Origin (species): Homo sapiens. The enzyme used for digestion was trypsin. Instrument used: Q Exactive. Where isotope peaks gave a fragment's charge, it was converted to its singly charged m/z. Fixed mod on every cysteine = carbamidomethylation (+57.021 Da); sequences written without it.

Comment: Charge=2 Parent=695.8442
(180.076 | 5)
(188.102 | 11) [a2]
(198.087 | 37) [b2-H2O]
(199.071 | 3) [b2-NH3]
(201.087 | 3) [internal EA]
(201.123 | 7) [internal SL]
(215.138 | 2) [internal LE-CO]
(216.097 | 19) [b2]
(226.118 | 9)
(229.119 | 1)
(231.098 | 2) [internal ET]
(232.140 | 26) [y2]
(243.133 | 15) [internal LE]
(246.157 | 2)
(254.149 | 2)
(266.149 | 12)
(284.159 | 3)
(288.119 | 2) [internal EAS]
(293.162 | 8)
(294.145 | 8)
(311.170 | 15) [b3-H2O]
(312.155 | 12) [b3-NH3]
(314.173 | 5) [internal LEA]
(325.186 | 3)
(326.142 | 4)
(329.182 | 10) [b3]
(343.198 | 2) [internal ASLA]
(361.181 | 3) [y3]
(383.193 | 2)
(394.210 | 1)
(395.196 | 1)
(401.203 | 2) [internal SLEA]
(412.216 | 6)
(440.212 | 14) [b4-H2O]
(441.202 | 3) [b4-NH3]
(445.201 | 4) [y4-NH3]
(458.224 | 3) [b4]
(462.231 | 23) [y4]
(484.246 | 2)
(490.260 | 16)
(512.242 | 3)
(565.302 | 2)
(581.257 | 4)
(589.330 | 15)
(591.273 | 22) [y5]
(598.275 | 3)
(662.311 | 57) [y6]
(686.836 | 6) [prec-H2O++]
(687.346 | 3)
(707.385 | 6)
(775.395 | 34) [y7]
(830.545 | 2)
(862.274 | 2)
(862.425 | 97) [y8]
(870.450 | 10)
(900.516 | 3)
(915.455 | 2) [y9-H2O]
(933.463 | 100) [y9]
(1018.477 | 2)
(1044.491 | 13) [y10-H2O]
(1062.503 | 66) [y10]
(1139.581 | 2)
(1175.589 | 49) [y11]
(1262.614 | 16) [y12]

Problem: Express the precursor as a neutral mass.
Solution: Taking the proton mass 1.00728 off the m/z and then multiplying by 2 gives 1389.674 Da.

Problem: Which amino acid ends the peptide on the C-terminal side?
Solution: The residue is arginine (R).

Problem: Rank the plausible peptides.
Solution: QSLEASLAETEGR (confidence 0.99)

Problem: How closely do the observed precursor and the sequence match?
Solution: The mass error is +0.2 ppm, as the calculated m/z is 695.8441.